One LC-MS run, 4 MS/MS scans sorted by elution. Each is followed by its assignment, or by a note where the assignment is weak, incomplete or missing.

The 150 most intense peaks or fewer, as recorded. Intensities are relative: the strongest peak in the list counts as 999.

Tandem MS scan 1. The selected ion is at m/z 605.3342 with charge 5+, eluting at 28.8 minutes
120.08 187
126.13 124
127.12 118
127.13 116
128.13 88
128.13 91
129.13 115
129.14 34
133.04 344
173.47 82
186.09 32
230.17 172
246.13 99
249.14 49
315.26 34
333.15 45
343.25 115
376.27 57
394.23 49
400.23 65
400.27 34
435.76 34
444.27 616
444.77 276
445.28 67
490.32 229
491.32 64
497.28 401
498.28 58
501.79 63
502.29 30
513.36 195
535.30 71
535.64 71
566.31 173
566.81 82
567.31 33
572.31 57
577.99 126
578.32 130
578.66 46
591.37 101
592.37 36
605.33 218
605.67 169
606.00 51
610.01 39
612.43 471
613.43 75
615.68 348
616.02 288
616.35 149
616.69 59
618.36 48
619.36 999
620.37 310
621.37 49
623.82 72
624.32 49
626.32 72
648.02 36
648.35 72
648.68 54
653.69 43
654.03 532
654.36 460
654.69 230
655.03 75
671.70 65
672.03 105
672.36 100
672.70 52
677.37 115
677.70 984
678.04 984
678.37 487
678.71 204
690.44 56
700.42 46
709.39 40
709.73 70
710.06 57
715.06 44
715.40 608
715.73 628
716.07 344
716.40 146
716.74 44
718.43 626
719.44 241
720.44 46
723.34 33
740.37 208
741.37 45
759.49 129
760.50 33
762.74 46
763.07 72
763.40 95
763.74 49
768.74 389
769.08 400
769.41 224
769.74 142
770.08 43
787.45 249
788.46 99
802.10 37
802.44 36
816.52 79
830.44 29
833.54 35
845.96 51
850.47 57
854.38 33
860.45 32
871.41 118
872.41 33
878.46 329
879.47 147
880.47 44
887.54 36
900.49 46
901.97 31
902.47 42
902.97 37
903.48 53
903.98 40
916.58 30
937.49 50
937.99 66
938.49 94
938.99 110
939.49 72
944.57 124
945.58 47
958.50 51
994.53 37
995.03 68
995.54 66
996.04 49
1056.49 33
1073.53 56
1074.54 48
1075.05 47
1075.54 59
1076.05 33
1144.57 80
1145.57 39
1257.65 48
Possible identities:
1) (tmt)-IFEVC(cam)LADLQK(tmt)DEDHAFRK(tmt) selected as M+1 - 99%
Share of listed intensity explained: 70%
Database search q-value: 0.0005
Source protein: Small ribosomal subunit protein eS1 (RPS1, G0S7T8)
Residues: 65-83
Assignments:
Imm-F: 120.08
reporter: 126.13
reporter: 127.12
reporter: 127.13
reporter: 128.13
reporter: 128.13
reporter: 129.13
reporter: 129.14
Imm-C(cam): 133.04
intact tag: 230.17
a1: 315.26
b1: 343.25
y1: 376.27
y5-NH3²⁺: 435.76
y5²⁺: 444.27
y5²⁺ 13C: 444.77
y5²⁺ 13C2: 445.28
b2: 490.32
b2 13C: 491.32
y6²⁺: 501.79
y6²⁺ 13C: 502.29
y9³⁺: 535.30
y9³⁺ 13C: 535.64
y7²⁺: 566.31
y7²⁺ 13C: 566.81
y7²⁺ 13C2: 567.31
y10³⁺: 577.99
y10³⁺ 13C: 578.32
y10³⁺ 13C2: 578.66
a3: 591.37
a3 13C: 592.37
y11³⁺: 615.68
y11³⁺ 13C: 616.02
y11³⁺ 13C2: 616.35
y11³⁺ 13C3: 616.69
b3: 619.36
b3 13C: 620.37
b3 13C2: 621.37
y8²⁺: 623.82
y8²⁺ 13C: 624.32
y12³⁺: 654.03
y12³⁺ 13C: 654.36
y12³⁺ 13C2: 654.69
y12³⁺ 13C3: 655.03
y13³⁺: 677.70
y13³⁺ 13C: 678.04
y13³⁺ 13C2: 678.37
y13³⁺ 13C3: 678.71
a4: 690.44
b4-H2O: 700.42
y14³⁺: 715.40
y14³⁺ 13C: 715.73
y14³⁺ 13C2: 716.07
y14³⁺ 13C3: 716.40
b4: 718.43
b4 13C: 719.44
b4 13C2: 720.44
y15³⁺: 768.74
y15³⁺ 13C: 769.08
y15³⁺ 13C2: 769.41
y15³⁺ 13C3: 769.74
a5: 850.47
b5-H2O: 860.45
b5: 878.46
b5 13C: 879.47
b5 13C2: 880.47
y5: 887.54
y17-H2O²⁺: 1257.65

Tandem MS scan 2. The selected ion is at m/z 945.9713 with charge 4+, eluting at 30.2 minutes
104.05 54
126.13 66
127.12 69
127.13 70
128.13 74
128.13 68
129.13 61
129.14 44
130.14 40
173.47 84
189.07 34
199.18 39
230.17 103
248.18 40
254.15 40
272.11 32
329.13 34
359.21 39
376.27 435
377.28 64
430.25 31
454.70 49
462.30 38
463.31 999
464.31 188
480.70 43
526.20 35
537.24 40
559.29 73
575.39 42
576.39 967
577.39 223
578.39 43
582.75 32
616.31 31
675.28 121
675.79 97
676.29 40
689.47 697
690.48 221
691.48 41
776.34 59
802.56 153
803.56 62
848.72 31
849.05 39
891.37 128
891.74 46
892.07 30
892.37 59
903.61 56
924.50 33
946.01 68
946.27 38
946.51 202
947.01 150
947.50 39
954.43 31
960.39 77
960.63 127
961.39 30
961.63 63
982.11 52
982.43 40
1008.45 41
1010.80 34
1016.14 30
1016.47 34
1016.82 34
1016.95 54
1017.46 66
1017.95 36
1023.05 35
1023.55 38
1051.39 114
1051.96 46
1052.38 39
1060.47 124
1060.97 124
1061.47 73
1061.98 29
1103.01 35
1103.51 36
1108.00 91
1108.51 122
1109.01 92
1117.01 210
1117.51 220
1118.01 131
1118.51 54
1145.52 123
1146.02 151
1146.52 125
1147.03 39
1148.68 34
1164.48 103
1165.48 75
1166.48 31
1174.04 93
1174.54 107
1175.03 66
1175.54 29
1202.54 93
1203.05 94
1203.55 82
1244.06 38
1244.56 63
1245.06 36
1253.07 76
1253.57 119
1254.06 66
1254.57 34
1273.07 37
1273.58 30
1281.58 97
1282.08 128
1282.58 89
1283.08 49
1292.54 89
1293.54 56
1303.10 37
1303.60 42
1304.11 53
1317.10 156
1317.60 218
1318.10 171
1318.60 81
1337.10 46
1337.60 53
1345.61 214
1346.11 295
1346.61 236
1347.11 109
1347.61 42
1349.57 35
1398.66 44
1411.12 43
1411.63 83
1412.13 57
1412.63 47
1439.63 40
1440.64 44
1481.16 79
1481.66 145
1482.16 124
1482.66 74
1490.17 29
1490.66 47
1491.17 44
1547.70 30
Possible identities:
1) (tmt)-EAEGC(cam)DC(cam)LQGFQITH(cam)SLGGGTGAGMGTLLISK(tmt) - 70%
Assignments:
Imm-M: 104.05
reporter: 126.13
reporter: 127.12
reporter: 127.13
reporter: 128.13
reporter: 128.13
reporter: 129.13
reporter: 129.14
reporter: 130.14
int GM: 189.07
intact tag: 230.17
b1: 359.21
y1: 376.27
y1 13C: 377.28
b2: 430.25
y2: 463.31
y2 13C: 464.31
b3: 559.29
y3: 576.39
y3 13C: 577.39
y3 13C2: 578.39
b4: 616.31
y4: 689.47
y4 13C: 690.48
y4 13C2: 691.48
b5: 776.34
y5: 802.56
y5 13C: 803.56
b6: 891.37
b6 13C: 892.37
y6: 903.61
y7: 960.63
y7 13C: 961.63
b15-NH3²⁺: 1008.45
b15²⁺: 1016.95
b15²⁺ 13C: 1017.46
b15²⁺ 13C2: 1017.95
b16-NH3²⁺: 1051.96
b16²⁺: 1060.47
b16²⁺ 13C: 1060.97
b16²⁺ 13C2: 1061.47
b17-H2O²⁺: 1108.00
b17-H2O²⁺ 13C: 1108.51
b17-H2O²⁺ 13C2: 1109.01
b17²⁺: 1117.01
b17²⁺ 13C: 1117.51
b17²⁺ 13C2: 1118.01
b17²⁺ 13C3: 1118.51
b18²⁺: 1145.52
b18²⁺ 13C: 1146.02
b18²⁺ 13C2: 1146.52
b18²⁺ 13C3: 1147.03
y9: 1148.68
b8: 1164.48
b8 13C: 1165.48
b8 13C2: 1166.48
b19²⁺: 1174.04
b19²⁺ 13C: 1174.54
b19²⁺ 13C2: 1175.03
b19²⁺ 13C3: 1175.54
b20²⁺: 1202.54
b20²⁺ 13C: 1203.05
b20²⁺ 13C2: 1203.55
b21-H2O²⁺: 1244.06
b21-NH3²⁺: 1244.56
b21-NH3²⁺ 13C: 1245.06
b21²⁺: 1253.07
b21²⁺ 13C: 1253.57
b21²⁺ 13C2: 1254.06
b21²⁺ 13C3: 1254.57
b22-NH3²⁺: 1273.07
b22²⁺: 1281.58
b22²⁺ 13C: 1282.08
b22²⁺ 13C2: 1282.58
b22²⁺ 13C3: 1283.08
b9: 1292.54
b9 13C: 1293.54
b23²⁺: 1317.10
b23²⁺ 13C: 1317.60
b23²⁺ 13C2: 1318.10
b23²⁺ 13C3: 1318.60
b24-NH3²⁺: 1337.10
b24-NH3²⁺ 13C: 1337.60
b24²⁺: 1345.61
b24²⁺ 13C: 1346.11
b24²⁺ 13C2: 1346.61
b24²⁺ 13C3: 1347.11
b10: 1349.57
b25²⁺: 1411.12
b25²⁺ 13C: 1411.63
b25²⁺ 13C2: 1412.13
b25²⁺ 13C3: 1412.63
b26²⁺: 1439.63
b27-H2O²⁺: 1481.16
b27-H2O²⁺ 13C: 1481.66
b27-H2O²⁺ 13C2: 1482.16
b27-H2O²⁺ 13C3: 1482.66
b27²⁺: 1490.17

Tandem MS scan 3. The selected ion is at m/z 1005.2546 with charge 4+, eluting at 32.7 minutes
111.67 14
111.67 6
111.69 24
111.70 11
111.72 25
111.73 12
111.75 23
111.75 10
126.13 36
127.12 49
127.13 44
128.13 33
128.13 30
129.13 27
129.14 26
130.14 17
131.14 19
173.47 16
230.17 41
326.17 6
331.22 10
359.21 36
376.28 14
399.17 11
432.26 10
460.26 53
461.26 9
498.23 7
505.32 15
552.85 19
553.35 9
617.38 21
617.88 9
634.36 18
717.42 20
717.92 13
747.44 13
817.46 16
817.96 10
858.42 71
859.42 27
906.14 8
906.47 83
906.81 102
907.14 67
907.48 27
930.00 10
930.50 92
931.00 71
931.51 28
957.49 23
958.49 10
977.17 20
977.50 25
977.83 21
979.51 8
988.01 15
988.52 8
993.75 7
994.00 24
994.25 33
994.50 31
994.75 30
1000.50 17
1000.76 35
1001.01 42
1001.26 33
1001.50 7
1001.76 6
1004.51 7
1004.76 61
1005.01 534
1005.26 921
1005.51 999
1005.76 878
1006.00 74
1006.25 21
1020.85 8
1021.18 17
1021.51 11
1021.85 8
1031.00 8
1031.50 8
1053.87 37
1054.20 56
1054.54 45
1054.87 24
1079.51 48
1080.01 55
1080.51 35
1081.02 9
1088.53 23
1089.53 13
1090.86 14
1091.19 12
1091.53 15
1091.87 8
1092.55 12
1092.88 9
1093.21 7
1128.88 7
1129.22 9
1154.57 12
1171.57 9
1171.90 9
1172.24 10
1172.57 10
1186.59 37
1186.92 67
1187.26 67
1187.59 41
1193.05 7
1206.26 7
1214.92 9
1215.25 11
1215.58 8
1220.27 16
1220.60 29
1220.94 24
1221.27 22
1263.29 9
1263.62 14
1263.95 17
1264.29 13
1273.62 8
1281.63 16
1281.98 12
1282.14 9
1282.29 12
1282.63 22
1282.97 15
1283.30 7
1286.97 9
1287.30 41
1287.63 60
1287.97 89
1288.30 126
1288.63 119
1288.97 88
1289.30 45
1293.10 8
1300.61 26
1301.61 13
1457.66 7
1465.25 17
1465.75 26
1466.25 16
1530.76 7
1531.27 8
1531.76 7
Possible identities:
1) (tmt)-ETPWDVMPDLYFYRDPEAEAEEK(tmt)IEEK(tmt) selected as M+1 - 99%
Share of listed intensity explained: 81%
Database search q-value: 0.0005
Source protein: Small ribosomal subunit protein uS2 (RPS0, G0RYF9)
Residues: 195-221
Assignments:
reporter: 126.13
reporter: 127.12
reporter: 127.13
reporter: 128.13
reporter: 128.13
reporter: 129.13
reporter: 129.14
reporter: 130.14
reporter: 131.14
intact tag: 230.17
int PDL: 326.17
a1: 331.22
b1: 359.21
y1: 376.28
int PWD: 399.17
a2: 432.26
b2: 460.26
b2 13C: 461.26
int PWDV: 498.23
y2: 505.32
y5²⁺: 552.85
y5²⁺ 13C: 553.35
y6²⁺: 617.38
y6²⁺ 13C: 617.88
y3: 634.36
y8²⁺: 717.42
y8²⁺ 13C: 717.92
y4: 747.44
y10²⁺: 817.46
y10²⁺ 13C: 817.96
b5: 858.42
b5 13C: 859.42
y18³⁺: 906.47
y18³⁺ 13C: 906.81
y18³⁺ 13C2: 907.14
y18³⁺ 13C3: 907.48
y12²⁺: 930.50
y12²⁺ 13C: 931.00
y12²⁺ 13C2: 931.51
b6: 957.49
b6 13C: 958.49
y20³⁺: 977.17
y20³⁺ 13C: 977.50
y20³⁺ 13C2: 977.83
y13-NH3²⁺: 979.51
y13²⁺: 988.01
y13²⁺ 13C: 988.52
precursor-H2O⁴⁺: 1000.50
precursor-NH3⁴⁺: 1000.76
precursor-NH3⁴⁺ 13C: 1001.01
precursor-NH3⁴⁺ 13C2: 1001.26
precursor-NH3⁴⁺ 13C3: 1001.50
precursor⁴⁺: 1005.01
precursor⁴⁺ 13C: 1005.26
precursor⁴⁺ 13C2: 1005.51
precursor⁴⁺ 13C3: 1005.76
y21³⁺: 1020.85
y21³⁺ 13C: 1021.18
y21³⁺ 13C2: 1021.51
y21³⁺ 13C3: 1021.85
y22³⁺: 1053.87
y22³⁺ 13C: 1054.20
y22³⁺ 13C2: 1054.54
y22³⁺ 13C3: 1054.87
b15²⁺: 1079.51
b15²⁺ 13C: 1080.01
b15²⁺ 13C2: 1080.51
b15²⁺ 13C3: 1081.02
b7: 1088.53
b7 13C: 1089.53
b23³⁺: 1090.86
b23³⁺ 13C: 1091.19
b23³⁺ 13C2: 1091.53
b23³⁺ 13C3: 1091.87
b25³⁺: 1171.57
b25³⁺ 13C: 1171.90
b25³⁺ 13C2: 1172.24
b25³⁺ 13C3: 1172.57
y25³⁺: 1186.59
y25³⁺ 13C: 1186.92
y25³⁺ 13C2: 1187.26
y25³⁺ 13C3: 1187.59
y26³⁺: 1220.27
y26³⁺ 13C: 1220.60
y26³⁺ 13C2: 1220.94
y26³⁺ 13C3: 1221.27
b9: 1300.61
b9 13C: 1301.61
y20²⁺: 1465.25
y20²⁺ 13C: 1465.75
y20²⁺ 13C2: 1466.25
y21²⁺: 1530.76
y21²⁺ 13C: 1531.27
y21²⁺ 13C2: 1531.76

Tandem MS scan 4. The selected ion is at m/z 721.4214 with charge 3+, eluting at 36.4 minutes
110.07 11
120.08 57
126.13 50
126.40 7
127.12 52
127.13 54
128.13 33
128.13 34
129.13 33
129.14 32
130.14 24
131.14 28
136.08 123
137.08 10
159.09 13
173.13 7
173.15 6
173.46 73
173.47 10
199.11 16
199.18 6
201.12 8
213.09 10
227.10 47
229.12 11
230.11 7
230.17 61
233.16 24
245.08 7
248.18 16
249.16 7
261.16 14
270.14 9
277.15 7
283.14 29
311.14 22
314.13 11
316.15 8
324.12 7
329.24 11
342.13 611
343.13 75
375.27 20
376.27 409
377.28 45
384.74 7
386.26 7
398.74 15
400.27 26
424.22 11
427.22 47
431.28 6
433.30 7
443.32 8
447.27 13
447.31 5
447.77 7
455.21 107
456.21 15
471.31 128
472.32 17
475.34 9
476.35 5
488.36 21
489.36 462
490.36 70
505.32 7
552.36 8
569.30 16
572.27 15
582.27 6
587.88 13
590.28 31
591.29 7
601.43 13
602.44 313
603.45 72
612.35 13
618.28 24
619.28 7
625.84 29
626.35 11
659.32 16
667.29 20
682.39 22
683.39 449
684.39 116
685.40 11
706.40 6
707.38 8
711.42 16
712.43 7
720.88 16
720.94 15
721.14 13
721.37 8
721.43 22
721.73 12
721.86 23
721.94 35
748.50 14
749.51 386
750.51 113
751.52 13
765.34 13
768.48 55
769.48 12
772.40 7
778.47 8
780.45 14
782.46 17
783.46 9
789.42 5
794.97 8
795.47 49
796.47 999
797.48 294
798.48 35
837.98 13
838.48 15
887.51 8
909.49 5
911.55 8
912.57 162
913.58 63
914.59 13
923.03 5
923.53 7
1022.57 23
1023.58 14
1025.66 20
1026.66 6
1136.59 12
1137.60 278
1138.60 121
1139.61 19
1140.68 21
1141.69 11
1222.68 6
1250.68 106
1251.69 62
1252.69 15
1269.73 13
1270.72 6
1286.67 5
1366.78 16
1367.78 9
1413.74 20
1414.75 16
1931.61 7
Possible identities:
1) (tmt)-GLAPDIPEDLYFLIK(tmt) - 99%
Share of listed intensity explained: 87%
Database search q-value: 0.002
Source protein: 40S ribosomal protein S13-like protein (CTHT_0003530, G0RZM9)
Residues: 79-93
Assignments:
Imm-F: 120.08
reporter: 126.13
reporter: 127.12
reporter: 127.13
reporter: 128.13
reporter: 128.13
reporter: 129.13
reporter: 129.14
reporter: 130.14
reporter: 131.14
Imm-Y: 136.08
Imm-Y 13C: 137.08
int PE-CO: 199.11
int DI-CO: 201.12
int PD: 213.09
int PE: 227.10
int DI: 229.12
intact tag: 230.17
int FL-CO: 233.16
int ED: 245.08
int LY-CO: 249.16
int FL: 261.16
int LY: 277.15
int YF-CO: 283.14
int YF: 311.14
int PED-H2O: 324.12
int PED: 342.13
int PED 13C: 343.13
y1: 376.27
y1 13C: 377.28
b2: 400.27
int LYF: 424.22
a3: 443.32
int DIPE: 455.21
int DIPE 13C: 456.21
b3: 471.31
b3 13C: 472.32
y2: 489.36
y2 13C: 490.36
y3: 602.44
y3 13C: 603.45
int PEDLY: 618.28
int PEDLY 13C: 619.28
int PDIPED: 667.29
b5: 683.39
b5 13C: 684.39
b5 13C2: 685.40
y4: 749.51
y4 13C: 750.51
y4 13C2: 751.52
int PEDLYF: 765.34
a6: 768.48
a6 13C: 769.48
b6-H2O: 778.47
b6: 796.47
b6 13C: 797.48
b6 13C2: 798.48
y5: 912.57
y5 13C: 913.58
y5 13C2: 914.59
b8: 1022.57
b8 13C: 1023.58
y6: 1025.66
y6 13C: 1026.66
b9: 1137.60
b9 13C: 1138.60
b9 13C2: 1139.61
y7: 1140.68
y7 13C: 1141.69
a10: 1222.68
b10: 1250.68
b10 13C: 1251.69
b10 13C2: 1252.69
y8: 1269.73
y9: 1366.78
y9 13C: 1367.78
b11: 1413.74
b11 13C: 1414.75

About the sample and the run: The sample was obtained from Thermochaetoides thermophila. Conditions of this sample: strain: CGMCC 3.17990; material: mycelium; medium: CCM medium; time: 3 days growth; temperature: 30, 50 and 55 °C mixed in one TMT set; fraction: 7. Proteins were proteolysed with trypsin. Note that the data were acquired on Q Exactive Plus with HCD fragmentation.